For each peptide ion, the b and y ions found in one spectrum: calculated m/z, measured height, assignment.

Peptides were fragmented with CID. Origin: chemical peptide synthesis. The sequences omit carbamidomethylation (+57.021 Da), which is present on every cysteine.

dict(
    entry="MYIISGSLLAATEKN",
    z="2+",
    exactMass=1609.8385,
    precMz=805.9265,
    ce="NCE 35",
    peaks=[(261.156, 8, "y2"), (295.111, 24, "b2"), (390.198, 17, "y3"), (408.195, 40, "b3"), (430.248, 8, "y8++"), (491.246, 41, "y4"), (502.275, 3, "y10++"), (521.279, 18, "b4"), (545.791, 4, "y11++"), (562.283, 55, "y5"), (602.333, 7, "y12++"), (608.311, 18, "b5"), (633.320, 63, "y6"), (658.875, 18, "y13++"), (665.333, 8, "b6"), (739.900, 44, "b14++"), (740.406, 33, "y14++"), (746.404, 39, "y7"), (752.365, 19, "b7"), (859.488, 16, "y8"), (865.449, 28, "b8"), (946.520, 22, "y9"), (978.533, 55, "b9"), (1003.542, 62, "y10"), (1049.570, 50, "b10"), (1090.574, 100, "y11"), (1120.607, 55, "b11"), (1203.658, 56, "y12"), (1221.655, 13, "b12"), (1316.742, 17, "y13"), (1350.697, 16, "b13"), (1478.792, 13, "b14"), (1479.805, 7, "y14")]
)

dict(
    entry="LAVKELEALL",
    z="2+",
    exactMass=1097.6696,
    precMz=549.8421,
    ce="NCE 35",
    peaks=[(185.128, 4, "b2"), (245.186, 6, "y2"), (284.197, 2, "b3"), (316.223, 4, "y3"), (412.292, 2, "b4"), (427.753, 14, "b8++"), (445.266, 8, "y4"), (457.781, 1, "y8++"), (484.295, 100, "b9++"), (541.334, 4, "b5"), (654.419, 14, "b6"), (687.392, 1, "y6"), (783.461, 14, "b7"), (815.487, 4, "y7"), (854.498, 49, "b8"), (914.556, 7, "y8"), (967.582, 19, "b9")]
)

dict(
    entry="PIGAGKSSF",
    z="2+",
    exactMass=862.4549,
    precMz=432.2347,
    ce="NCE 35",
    peaks=[(166.086, 6, "y1"), (211.144, 27, "b2"), (253.118, 2, "y2"), (263.137, 2, "y5++"), (268.166, 4, "b3"), (339.203, 5, "b4"), (340.150, 4, "y3"), (349.695, 4, "b8++"), (383.708, 5, "y8++"), (396.224, 2, "b5"), (468.245, 1, "y4"), (524.319, 3, "b6"), (525.267, 10, "y5"), (596.304, 5, "y6"), (611.351, 2, "b7"), (653.325, 100, "y7"), (698.383, 3, "b8"), (766.409, 6, "y8")]
)

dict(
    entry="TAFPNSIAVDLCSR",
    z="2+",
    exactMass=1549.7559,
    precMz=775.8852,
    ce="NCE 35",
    peaks=[(262.151, 1, "y2"), (320.160, 4, "b3"), (422.182, 5, "y3"), (531.256, 1, "b5"), (535.266, 5, "y4"), (567.782, 3, "y10++"), (616.309, 100, "y11++"), (618.288, 5, "b6"), (650.293, 20, "y5"), (689.843, 77, "y12++"), (725.361, 4, "y13++"), (731.372, 14, "b7"), (749.361, 17, "y6"), (802.409, 4, "b8"), (820.398, 30, "y7"), (901.478, 10, "b9"), (933.482, 6, "y8"), (1016.505, 3, "b10"), (1020.514, 4, "y9"), (1129.589, 3, "b11"), (1134.557, 3, "y10"), (1231.610, 22, "y11"), (1289.620, 1, "b12"), (1376.651, 2, "b13"), (1378.678, 2, "y12")]
)

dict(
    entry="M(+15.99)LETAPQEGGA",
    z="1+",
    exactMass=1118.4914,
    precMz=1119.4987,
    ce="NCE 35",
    peaks=[(491.217, 1, "b4"), (558.252, 100, "y6"), (562.254, 7, "b5"), (629.289, 11, "y7"), (730.337, 8, "y8"), (787.365, 3, "b7"), (859.379, 6, "y9"), (916.408, 11, "b8"), (973.430, 6, "b9"), (1030.451, 6, "b10")]
)

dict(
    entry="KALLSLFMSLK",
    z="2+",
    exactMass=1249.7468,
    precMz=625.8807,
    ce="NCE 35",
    peaks=[(200.139, 5, "b2"), (260.197, 26, "y2"), (313.223, 9, "b3"), (347.229, 14, "y3"), (426.307, 29, "b4"), (478.269, 21, "y4"), (496.286, 8, "b9++"), (513.340, 10, "b5"), (526.315, 2, "y9++"), (552.828, 4, "b10++"), (561.833, 4, "y10++"), (738.422, 22, "y6"), (773.492, 11, "b7"), (825.454, 100, "y7"), (904.532, 11, "b8"), (938.538, 60, "y8"), (991.565, 34, "b9"), (1051.622, 72, "y9"), (1104.649, 22, "b10"), (1122.659, 92, "y10")]
)